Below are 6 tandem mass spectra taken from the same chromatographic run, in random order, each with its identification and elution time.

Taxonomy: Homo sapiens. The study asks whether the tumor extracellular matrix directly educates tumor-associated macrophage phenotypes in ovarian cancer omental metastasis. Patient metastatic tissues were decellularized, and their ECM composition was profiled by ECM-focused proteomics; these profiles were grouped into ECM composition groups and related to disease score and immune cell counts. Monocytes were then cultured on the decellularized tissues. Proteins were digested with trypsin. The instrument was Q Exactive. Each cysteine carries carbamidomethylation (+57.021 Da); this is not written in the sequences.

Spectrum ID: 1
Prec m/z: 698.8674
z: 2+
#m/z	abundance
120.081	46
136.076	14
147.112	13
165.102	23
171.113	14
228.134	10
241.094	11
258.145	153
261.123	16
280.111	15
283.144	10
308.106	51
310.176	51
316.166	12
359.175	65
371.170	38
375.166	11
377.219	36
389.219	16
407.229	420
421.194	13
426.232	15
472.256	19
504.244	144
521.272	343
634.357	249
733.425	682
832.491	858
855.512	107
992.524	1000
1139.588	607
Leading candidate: SGLFCVVINPYK
Match confidence: 99%
Next best: none in contention
Fragment assignments: y8 at 992.524 | y7 at 832.491 | y6 at 733.425 | y9 at 1139.588 | y3 at 407.229 | y4 at 521.272 | y5 at 634.357 | b3 at 258.145 | y4-NH3 at 504.244 | internal-CVV at 359.175 | y2 at 310.176 | internal-FC at 308.106 | F immonium at 120.081 | internal-CVVI at 472.256 | internal-PY at 261.123 | y3-H2O at 389.219 | internal-FC-CO at 280.111 | Y immonium at 136.076 | internal-GL at 171.113 | y1 at 147.112 | internal-LFC at 421.194 | internal-NPY at 375.166 | internal-IN at 228.134
Eluted at 97.0 min

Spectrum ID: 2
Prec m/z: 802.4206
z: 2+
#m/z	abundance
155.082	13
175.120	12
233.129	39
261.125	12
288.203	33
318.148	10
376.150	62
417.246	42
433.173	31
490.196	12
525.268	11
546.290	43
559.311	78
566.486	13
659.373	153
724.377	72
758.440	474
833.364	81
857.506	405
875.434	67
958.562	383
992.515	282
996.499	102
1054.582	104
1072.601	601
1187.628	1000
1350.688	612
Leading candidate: VGPYDNTVVLEELR
Match confidence: 99%
Next best: none in contention
Fragment assignments: y10 at 1187.628 | y11 at 1350.688 | y9 at 1072.601 | y6 at 758.440 | y7 at 857.506 | y8 at 958.562 | y5 at 659.373 | y9-H2O at 1054.582 | y12^2 at 724.377 | internal-PYD at 376.150 | y4 at 546.290 | y3 at 417.246 | internal-PY-CO at 233.129 | y2 at 288.203 | internal-GPYD at 433.173 | internal-GP at 155.082 | internal-PYDN at 490.196 | internal-PY at 261.125 | y1 at 175.120
Eluted at 90.0 min

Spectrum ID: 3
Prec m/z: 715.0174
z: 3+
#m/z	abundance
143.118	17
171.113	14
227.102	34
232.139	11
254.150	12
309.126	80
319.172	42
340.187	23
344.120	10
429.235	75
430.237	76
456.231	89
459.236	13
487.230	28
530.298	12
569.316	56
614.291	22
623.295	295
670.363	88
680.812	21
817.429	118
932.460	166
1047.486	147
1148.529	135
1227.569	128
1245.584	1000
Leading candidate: GLLGTLNNDPTDDFTLHSGR
Match confidence: 99%
Next best: none in contention
Fragment assignments: y11 at 1245.584 | y11^2 at 623.295 | y8 at 932.460 | y9 at 1047.486 | y10 at 1148.529 | y11-H2O at 1227.569 | y7 at 817.429 | y4 at 456.231 | y6 at 670.363 | y5 at 569.316 | y3 at 319.172 | y11-H2O^2 at 614.291 | y12^2 at 680.812 | a2 at 143.118 | b2 at 171.113 | y2 at 232.139 | internal-NND at 344.120
Eluted at 87.4 min

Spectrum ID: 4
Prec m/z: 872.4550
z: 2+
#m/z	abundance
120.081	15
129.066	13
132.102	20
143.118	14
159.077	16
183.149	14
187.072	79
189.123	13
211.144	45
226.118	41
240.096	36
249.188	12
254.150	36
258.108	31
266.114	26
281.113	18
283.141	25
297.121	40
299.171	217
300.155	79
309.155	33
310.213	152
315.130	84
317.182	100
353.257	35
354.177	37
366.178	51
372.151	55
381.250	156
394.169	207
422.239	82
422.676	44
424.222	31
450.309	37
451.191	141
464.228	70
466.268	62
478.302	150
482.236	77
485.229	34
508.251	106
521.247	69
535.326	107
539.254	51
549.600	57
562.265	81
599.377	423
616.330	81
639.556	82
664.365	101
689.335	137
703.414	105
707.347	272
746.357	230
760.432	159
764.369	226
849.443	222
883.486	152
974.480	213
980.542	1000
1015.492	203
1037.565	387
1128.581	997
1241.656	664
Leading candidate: GAQGPAGPAGPPGLIGEQGI
Match confidence: 99%
Next best: none in contention
Fragment assignments: y10 at 980.542 | b14 at 1128.581 | b15 at 1241.656 | y11 at 1037.565 | b9 at 707.347 | b10-H2O at 746.357 | b10 at 764.369 | y3-H2O at 299.171 | b5-NH3 at 394.169 | b13 at 1015.492 | internal-PGLI at 381.250 | y9 at 883.486 | internal-PPGLI at 478.302 | b9-H2O at 689.335 | internal-PPGLIG at 535.326 | y3 at 317.182 | internal-GEQ at 315.130 | y6 at 616.330 | internal-GE at 187.072 | y3-NH3 at 300.155 | b6 at 482.236 | b6-H2O at 464.228 | b7-H2O at 521.247 | internal-GEQG at 372.151 | b7 at 539.254 | internal-GPA at 226.118 | b4-NH3 at 297.121 | internal-AQGP at 354.177 | b3-NH3 at 240.096 | internal-GPPG at 309.155 | internal-EQ at 258.108 | internal-QGP at 283.141 | y1 at 132.102 | internal-GE-CO at 159.077 | y2 at 189.123 | b2 at 129.066
Eluted at 91.8 min

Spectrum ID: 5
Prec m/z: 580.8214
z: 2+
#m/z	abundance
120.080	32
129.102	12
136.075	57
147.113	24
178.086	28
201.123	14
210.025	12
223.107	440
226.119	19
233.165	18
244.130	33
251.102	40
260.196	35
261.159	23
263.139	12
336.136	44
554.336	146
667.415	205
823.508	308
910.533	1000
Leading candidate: SYSGVLFFLK
Match confidence: 99%
Next best: none in contention
Fragment assignments: y8 at 910.533 | a2 at 223.107 | y7 at 823.508 | y5 at 667.415 | y4 at 554.336 | Y immonium at 136.075 | b2 at 251.102 | y2 at 260.196 | internal-SGV at 244.130 | F immonium at 120.080 | y1 at 147.113 | internal-LF at 261.159 | internal-SGV-H2O at 226.119 | internal-LF-CO at 233.165 | y1-H2O at 129.102
Eluted at 108.1 min

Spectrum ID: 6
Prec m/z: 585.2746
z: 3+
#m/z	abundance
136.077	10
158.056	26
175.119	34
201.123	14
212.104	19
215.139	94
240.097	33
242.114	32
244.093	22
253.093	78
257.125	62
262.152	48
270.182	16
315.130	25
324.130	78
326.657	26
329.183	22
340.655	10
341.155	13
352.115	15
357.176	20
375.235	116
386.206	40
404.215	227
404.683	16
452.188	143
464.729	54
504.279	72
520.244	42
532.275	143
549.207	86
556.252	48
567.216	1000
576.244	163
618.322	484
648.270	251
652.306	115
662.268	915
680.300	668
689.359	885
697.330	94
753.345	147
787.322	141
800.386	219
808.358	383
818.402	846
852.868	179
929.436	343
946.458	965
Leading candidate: DHAQDLQQEANELSR
Match confidence: 99%
Next best: none in contention
Fragment assignments: b5 at 567.216 | y8 at 946.458 | y6 at 689.359 | y7 at 818.402 | b6 at 680.300 | y5 at 618.322 | b7 at 808.358 | y8-NH3 at 929.436 | y7-H2O at 800.386 | b4 at 452.188 | y3 at 375.235 | a6 at 652.306 | b5-H2O at 549.207 | b3 at 324.130 | b2 at 253.093 | y4 at 504.279 | internal-QQ at 257.125 | y8-H2O^2 at 464.729 | y2 at 262.152 | y1 at 175.119 | internal-AQD at 315.130 | internal-QD at 244.093 | internal-QDL at 357.176 | b7^2 at 404.683 | internal-LS at 201.123 | b6^2 at 340.655
Eluted at 56.8 min